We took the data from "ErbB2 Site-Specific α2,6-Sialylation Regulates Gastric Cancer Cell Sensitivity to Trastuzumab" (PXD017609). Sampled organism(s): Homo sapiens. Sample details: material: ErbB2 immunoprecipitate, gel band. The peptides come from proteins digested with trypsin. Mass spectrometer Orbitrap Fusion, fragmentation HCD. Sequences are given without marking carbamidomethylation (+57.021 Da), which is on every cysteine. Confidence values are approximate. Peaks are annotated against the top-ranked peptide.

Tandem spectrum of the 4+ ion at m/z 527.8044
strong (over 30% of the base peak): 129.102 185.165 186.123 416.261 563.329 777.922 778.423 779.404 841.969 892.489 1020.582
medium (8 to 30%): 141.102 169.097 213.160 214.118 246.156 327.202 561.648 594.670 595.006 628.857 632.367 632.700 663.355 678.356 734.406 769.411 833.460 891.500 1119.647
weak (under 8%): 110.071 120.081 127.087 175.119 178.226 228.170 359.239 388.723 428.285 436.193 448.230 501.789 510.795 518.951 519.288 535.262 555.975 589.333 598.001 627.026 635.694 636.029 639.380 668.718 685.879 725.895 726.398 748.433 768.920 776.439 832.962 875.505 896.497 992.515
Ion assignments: y_1 +R (175.119) | y_2 +A (246.156) | y_3 +L (359.239) | y_4 +G (416.261) | y_5 +F (563.329) | y_6 +D (678.356) | y_7 +T (779.404) | y_8 +I (892.489) | y_9 +K (1020.582) | y_9^2 (510.795) | y_10 +V (1119.647) | y_11^2 +H (628.857) | y_12^2 +N (685.879) | y_13^2 +P (734.406) | y_14^2 +S (777.922) | y_14^3 (518.951) | y_15^2 +K (841.969) | y_15^3 (561.648) | y_16^2 +V (891.500) | y_16^3 (594.670) | y_17^3 +L (632.367) | b_2 +NV (214.118) | b_3 +L (327.202) | y_9-18^2 (501.789) | y_13-17^2 (725.895) | y_14-18^2 (768.920) | y_14-17^2 (769.411) | y_15-18^2 (832.962) | y_15-17^2 (833.460) | a_2 (186.123) | internal VL-28 (185.165) | internal VL (213.160) | internal VK (228.170) | internal LVKS (428.285) | internal SPNH (436.193) | internal PNHV (448.230) | imm(H) (110.071) | imm(F) (120.081) | y_14^3+i (519.288) | y_16^3+i (595.006) | y_17^3+i (632.700) | y_13-17^2+i (726.398) | y_14^2+i (778.423)
Candidates:
1. NVLVKSPNHVKITDFGLAR	99%
Modifications: none
Chemical formula: C95H158N28O26
Calculated monoisotopic mass: 2107.1902 Da
Intensity explained: 84%
Cleavages seen: 17 of 18